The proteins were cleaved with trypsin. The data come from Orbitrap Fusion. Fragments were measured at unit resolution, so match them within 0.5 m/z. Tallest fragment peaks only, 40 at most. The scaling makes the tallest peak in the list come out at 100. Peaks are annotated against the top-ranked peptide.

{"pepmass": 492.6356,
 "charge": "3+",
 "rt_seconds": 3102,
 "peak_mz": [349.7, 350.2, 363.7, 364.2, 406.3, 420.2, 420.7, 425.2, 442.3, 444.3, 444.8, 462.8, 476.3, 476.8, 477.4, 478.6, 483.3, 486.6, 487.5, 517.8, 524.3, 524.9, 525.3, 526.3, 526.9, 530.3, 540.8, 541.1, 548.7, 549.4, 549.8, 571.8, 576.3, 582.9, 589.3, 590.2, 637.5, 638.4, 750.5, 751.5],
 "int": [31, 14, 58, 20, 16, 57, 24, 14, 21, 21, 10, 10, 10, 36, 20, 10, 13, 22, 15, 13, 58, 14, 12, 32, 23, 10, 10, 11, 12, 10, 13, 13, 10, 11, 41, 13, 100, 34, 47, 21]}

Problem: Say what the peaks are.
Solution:
* 425.2 = y3 +IHR
* 524.3 = y4 +V
* 637.5 = y5 +I
* 750.5 = y6 +L
* 444.3 = y7++ +H
* 442.3 = b1 +[+304.2071]-H
* 589.3 = b2 +F
* 363.7 = b3++ +H
* 420.2 = b4++ +L
* 476.8 = b5++ +I
* 526.3 = b6++ +V
* 582.9 = b7++ +I
* 590.2 = b2 13C
* 638.4 = y5 13C
* 751.5 = y6 13C

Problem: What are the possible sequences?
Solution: [+304.2071]-HFHLIVIHR, probability 0.99